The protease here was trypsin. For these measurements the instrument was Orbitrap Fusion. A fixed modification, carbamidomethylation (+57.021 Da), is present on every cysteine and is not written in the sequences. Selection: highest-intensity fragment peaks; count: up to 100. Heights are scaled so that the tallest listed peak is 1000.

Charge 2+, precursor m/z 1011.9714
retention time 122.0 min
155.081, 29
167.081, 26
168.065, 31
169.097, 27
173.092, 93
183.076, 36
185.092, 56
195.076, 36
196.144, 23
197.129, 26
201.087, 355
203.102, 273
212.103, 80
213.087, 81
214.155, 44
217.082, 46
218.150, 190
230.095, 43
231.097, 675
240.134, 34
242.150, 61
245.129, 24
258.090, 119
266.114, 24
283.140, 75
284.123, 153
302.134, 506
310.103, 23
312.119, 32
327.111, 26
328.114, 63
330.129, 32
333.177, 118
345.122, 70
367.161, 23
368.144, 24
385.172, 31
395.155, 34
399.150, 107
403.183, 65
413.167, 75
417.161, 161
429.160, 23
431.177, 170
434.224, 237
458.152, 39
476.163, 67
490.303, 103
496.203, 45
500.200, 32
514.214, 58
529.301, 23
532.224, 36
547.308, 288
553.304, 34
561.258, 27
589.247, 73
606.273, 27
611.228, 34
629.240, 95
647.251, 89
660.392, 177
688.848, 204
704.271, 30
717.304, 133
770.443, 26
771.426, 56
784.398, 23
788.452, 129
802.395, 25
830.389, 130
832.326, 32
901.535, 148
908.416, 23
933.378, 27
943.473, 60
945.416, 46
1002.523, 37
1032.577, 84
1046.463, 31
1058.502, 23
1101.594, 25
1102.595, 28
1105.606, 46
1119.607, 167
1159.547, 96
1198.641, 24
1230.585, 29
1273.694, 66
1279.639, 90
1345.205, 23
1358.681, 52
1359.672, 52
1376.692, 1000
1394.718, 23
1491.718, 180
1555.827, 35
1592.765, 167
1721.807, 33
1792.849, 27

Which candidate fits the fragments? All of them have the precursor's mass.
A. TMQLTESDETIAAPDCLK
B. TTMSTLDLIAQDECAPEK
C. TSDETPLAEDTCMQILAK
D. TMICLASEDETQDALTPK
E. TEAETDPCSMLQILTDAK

TEAETDPCSMLQILTDAK, choice E.

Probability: 99%
Explained peaks: {"173.09": "internal EA-CO", "183.08": "internal EA-H2O", "201.09": "internal EA", "203.10": "a2+", "213.09": "b2-H2O+", "214.16": "internal LQ-CO", "217.08": "internal TD", "218.15": "y2+", "230.10": "internal PC-CO", "231.10": "b2+", "242.15": "internal LQ", "258.09": "internal PC", "284.12": "b3-H2O+", "302.13": "b3+", "312.12": "internal EAE-H2O", "327.11": "internal PCS-H2O", "330.13": "internal EAE", "333.18": "y3+", "345.12": "internal PCS", "403.18": "a4+", "413.17": "b4-H2O+", "417.16": "internal AETD", "431.18": "b4+", "434.22": "y4+", "476.16": "internal PCSM", "514.21": "b5-H2O+", "529.30": "y5-H2O+", "532.22": "b5+", "547.31": "y5+", "589.25": "internal PCSML", "629.24": "b6-H2O+", "647.25": "b6+", "660.39": "y6+", "688.85": "y12++", "717.30": "internal PCSMLQ", "770.44": "y7-H2O+", "771.43": "y7-NH3+", "788.45": "y7+", "901.54": "y8+", "1032.58": "y9+", "1101.59": "y10-H2O+", "1102.60": "y10-H2O+ iso1", "1119.61": "y10+", "1279.64": "y11+", "1358.68": "y12-H2O+", "1359.67": "y12-NH3+", "1376.69": "y12+", "1491.72": "y13+", "1592.77": "y14+", "1721.81": "y15+", "1792.85": "y16+"}
Likely co-fragmented peptide: MGYEDKLASLGVTLPNAPAPAANYVPFVK, 3+, precursor 1011.86. Ions: y4+ 490.30, b8+ 908.42, y10+ 1105.61, y12+ 1273.69, y15+ 1555.83